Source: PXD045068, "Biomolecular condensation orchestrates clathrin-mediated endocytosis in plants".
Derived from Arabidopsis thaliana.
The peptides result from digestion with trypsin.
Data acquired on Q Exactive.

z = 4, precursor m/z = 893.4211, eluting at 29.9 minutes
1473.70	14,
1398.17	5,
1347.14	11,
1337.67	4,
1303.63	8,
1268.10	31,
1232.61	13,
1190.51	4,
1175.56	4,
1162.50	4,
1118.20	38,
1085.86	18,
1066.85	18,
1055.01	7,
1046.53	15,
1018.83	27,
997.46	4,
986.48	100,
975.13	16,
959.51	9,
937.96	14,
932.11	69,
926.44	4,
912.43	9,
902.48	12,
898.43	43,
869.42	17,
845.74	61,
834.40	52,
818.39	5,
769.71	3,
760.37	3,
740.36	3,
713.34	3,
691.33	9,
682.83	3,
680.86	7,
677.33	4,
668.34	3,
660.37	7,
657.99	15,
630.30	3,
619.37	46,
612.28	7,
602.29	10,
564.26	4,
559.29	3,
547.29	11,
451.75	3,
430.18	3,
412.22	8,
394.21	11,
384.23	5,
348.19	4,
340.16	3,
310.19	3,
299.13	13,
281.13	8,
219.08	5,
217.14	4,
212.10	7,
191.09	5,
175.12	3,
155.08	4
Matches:
1) MSPGGSIFTSAPNQSHPPGSASDKGESGPGEPPHLR: firm
Chemical formula: C151H232N46O53S
Monoisotopic mass: 3569.6594 Da
Error: -1.1 ppm
Share of listed intensity explained: 77%
Order taken from the database: M1-S2, P12-S15, P18-D23, P29-E31, P32-L35
Ion assignments:
175.12: y_1
619.37: y_5
310.19: y_5(2+)
902.48: y_8
451.75: y_8(2+)
959.51: y_9
1046.53: y_10
1175.56: y_11
1232.61: y_12
680.86: y_13(2+)
937.96: y_19(2+)
986.48: y_20(2+)
657.99: y_20(3+)
1055.01: y_21(2+)
1268.10: y_25(2+)
845.74: y_25(3+)
1303.63: y_26(2+)
869.42: y_26(3+)
1347.14: y_27(2+)
898.43: y_27(3+)
932.11: y_28(3+)
1018.83: y_30(3+)
1066.85: y_32(3+)
1085.86: y_33(3+)
1118.20: y_34(3+)
219.08: b_2
430.18: b_5
630.30: b_7
394.21: y_7-H2O(2+)
612.28: b_7-H2O
191.09: a_2
155.08: int PG
212.10: int PN
299.13: int SPGG
340.16: int PNQ
348.19: int SIF
412.22: int PGGSI
559.29: int PGGSIF